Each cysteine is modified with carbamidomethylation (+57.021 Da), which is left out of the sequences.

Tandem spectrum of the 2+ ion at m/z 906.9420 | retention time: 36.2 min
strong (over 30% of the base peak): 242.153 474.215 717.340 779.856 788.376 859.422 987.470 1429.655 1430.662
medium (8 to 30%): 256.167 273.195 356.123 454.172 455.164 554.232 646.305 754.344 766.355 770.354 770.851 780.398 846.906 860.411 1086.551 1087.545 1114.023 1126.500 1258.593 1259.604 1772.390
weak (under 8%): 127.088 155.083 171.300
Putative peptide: AAIQGNGDVGAAAATAHNGF
Est. probability: 0.99
Calculated monoisotopic mass: 1811.8551 Da
Backbone bonds with an ion: 10 of 19
Taxon: Homo sapiens
Marked peaks:
* 987.470 = y(11)
* 1430.662 = y(16) iso1
* 1429.655 = y(16)
* 242.153 = internal IQ
* 474.215 = y(4)
* 717.340 = y(7)
* 859.422 = y(9)
* 788.376 = y(8)
* 1259.604 = y(14) iso1
* 1258.593 = y(14)
* 770.851 = y(17)-17(2+)
* 256.167 = b(3)
* 1087.545 = y(12) iso1
* 1086.551 = y(12)
* 646.305 = y(6)
* 770.354 = y(8)-18

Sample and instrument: The sample was sourced from Homo sapiens. Fragmentation by HCD.